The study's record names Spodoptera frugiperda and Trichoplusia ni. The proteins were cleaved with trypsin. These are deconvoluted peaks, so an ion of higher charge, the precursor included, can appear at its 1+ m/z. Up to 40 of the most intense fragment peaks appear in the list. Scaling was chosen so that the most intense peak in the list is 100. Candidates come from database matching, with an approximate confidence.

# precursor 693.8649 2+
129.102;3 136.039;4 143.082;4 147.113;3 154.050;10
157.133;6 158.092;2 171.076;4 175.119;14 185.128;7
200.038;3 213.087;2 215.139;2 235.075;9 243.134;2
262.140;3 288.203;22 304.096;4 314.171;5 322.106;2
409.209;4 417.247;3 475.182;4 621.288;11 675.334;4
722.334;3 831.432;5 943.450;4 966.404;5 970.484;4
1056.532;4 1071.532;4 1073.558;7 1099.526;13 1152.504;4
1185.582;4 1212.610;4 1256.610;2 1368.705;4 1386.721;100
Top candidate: LAELEREEELR - 99%
Modifications: none; Precursor error: +0.1 ppm; Explained intensity: 70%; Cleavages seen: 7 of 10; Precursor neutral mass: 1385.715 Da; Order not shown by the fragments: L1-A2, L4-E5
Matched peaks: 175.119 is y1; 288.203 is y2; 417.247 is y3; 675.334 is y5; 831.432 is y6; 1073.558 is y8; 185.128 is b2; 314.171 is b3; 970.484 is b8; 1099.526 is b9; 1212.610 is b10; 158.092 is y1-NH3; 943.450 is y7-NH3; 1056.532 is y8-NH3; 1185.582 is y9-NH3; 1256.610 is y10-NH3; 157.133 is a2; 1071.532 is a9; 1386.721 is prec